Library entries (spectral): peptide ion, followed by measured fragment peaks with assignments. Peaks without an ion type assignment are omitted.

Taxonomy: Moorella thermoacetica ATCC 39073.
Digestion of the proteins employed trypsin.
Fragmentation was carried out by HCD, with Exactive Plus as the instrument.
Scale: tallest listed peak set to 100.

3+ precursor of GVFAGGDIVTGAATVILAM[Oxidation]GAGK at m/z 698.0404
[
147.113, 16 [y(1)]
157.097, 24 [b(2)]
159.078, 10 [int(TG)]
173.128, 20 [int(VT-CO)]
185.164, 31 [int(IV-CO)]
191.118, 8 [int(FA-CO)]
201.123, 23 [int(VT)]
204.134, 25 [y(2)]
213.159, 13 [int(IV)]
219.113, 16 [int(FA)]
275.171, 8 [y(3)]
304.164, 65 [b(3)]
315.168, 15 [y(4)-NH3]
332.194, 33 [y(4)]
343.160, 16 [int(GGDI)]
375.201, 25 [b(4)]
415.229, 15 [y(5)-CH4SO]
479.228, 28 [y(5)]
486.266, 33 [y(6)-CH4SO]
550.264, 88 [y(6)]
599.351, 28 [y(7)-CH4SO]
663.348, 77 [y(7)]
712.436, 48 [y(8)-CH4SO]
717.356, 19 [b(8)]
776.433, 100 [y(8)]
811.500, 15 [y(9)-CH4SO]
875.499, 31 [y(9)]
976.549, 26 [y(10)]
983.582, 8 [y(11)-CH4SO]
1047.580, 23 [y(11)]
1157.619, 8 [y(13)-H2O]
1175.633, 19 [y(13)]
1199.591, 16 [b(14)-H2O]
1276.696, 17 [y(14)]
]
Conf.: secure, 99%

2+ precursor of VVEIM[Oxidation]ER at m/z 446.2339
[
72.082, 100 [V immonium]
84.045, 4 [E-H2O immonium]
86.097, 20 [L/I immonium]
102.055, 3 [E immonium]
158.093, 2 [y(1)-NH3]
171.149, 78 [a(2)]
175.119, 14 [y(1)]
199.144, 23 [b(2)]
304.161, 3 [y(2)]
387.199, 2 [y(3)-CH4SO]
451.198, 4 [y(3)]
500.283, 8 [y(4)-CH4SO]
564.282, 10 [y(4)]
629.325, 34 [y(5)-CH4SO]
675.315, 3 [y(5)-H2O]
693.323, 29 [y(5)]
728.395, 5 [y(6)-CH4SO]
792.391, 5 [y(6)]
]
Conf.: secure, 99%

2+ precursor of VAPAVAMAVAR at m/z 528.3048
[
112.087, 2 [R-NH3 immonium]
141.102, 46 [int(AP-CO)]
143.118, 25 [a(2)]
158.092, 2 [y(1)-NH3]
169.097, 100 [int(AP)]
171.113, 19 [b(2)]
175.119, 17 [y(1)]
229.132, 2 [y(2)-NH3]
240.134, 6 [int(APA)]
240.170, 4 [a(3)]
242.150, 2 [int(AVA)]
246.156, 5 [y(2)]
268.165, 39 [b(3)]
274.122, 2 [int(AMA)]
311.207, 8 [a(4)]
339.202, 19 [b(4)]
345.226, 6 [y(3)]
373.191, 2 [int(AVAM)]
416.261, 18 [y(4)]
438.270, 2 [b(5)]
443.252, 49 [y(9)^2]
470.242, 3 [int(PAVAM)]
478.772, 2 [y(10)^2]
541.282, 3 [int(PAVAMA)]
547.301, 36 [y(5)]
618.338, 73 [y(6)]
717.406, 66 [y(7)]
788.444, 37 [y(8)]
885.496, 25 [y(9)]
]
Conf.: secure, 99%

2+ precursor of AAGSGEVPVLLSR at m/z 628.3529
[
102.055, 11 [E immonium]
115.087, 22 [a(2)]
143.081, 21 [b(2)]
158.092, 5 [y(1)-NH3]
175.119, 28 [y(1)]
200.102, 10 [b(3)]
262.151, 8 [y(2)]
269.125, 5 [b(4)-H2O]
286.139, 5 [int(GEV)]
310.211, 5 [int(PVL)]
331.123, 7 [int(GSGE)]
342.723, 6 [y(6)^2]
375.237, 5 [y(3)]
455.184, 6 [b(6)-H2O]
488.321, 5 [y(4)]
554.253, 5 [b(7)-H2O]
684.439, 100 [y(6)]
783.509, 22 [y(7)]
912.551, 7 [y(8)]
969.573, 19 [y(9)]
1113.626, 12 [y(11)]
]
Conf.: secure, 99%

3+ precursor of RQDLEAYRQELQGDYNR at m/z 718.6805
[
157.108, 12 [y(1)-H2O]
175.119, 44 [y(1)]
383.166, 12 [b(3)-NH3]
400.193, 38 [b(3)]
452.225, 70 [y(3)]
516.765, 16 [b(8)^2]
624.270, 14 [y(5)]
642.320, 24 [b(5)]
645.316, 20 [b(10)^2]
712.676, 9 [prec-H2O^3]
713.006, 97 [prec-NH3^3]
752.329, 13 [y(6)]
756.862, 22 [y(12)^2]
765.885, 10 [b(12)^2]
843.393, 18 [b(14)-NH3^2]
851.909, 100 [b(14)^2]
865.417, 21 [y(7)]
876.418, 10 [b(7)]
877.925, 41 [y(14)^2]
935.435, 13 [y(15)^2]
990.468, 19 [b(16)^2]
994.464, 9 [y(8)]
999.467, 20 [y(16)^2]
1122.514, 12 [y(9)]
]
Conf.: secure, 99%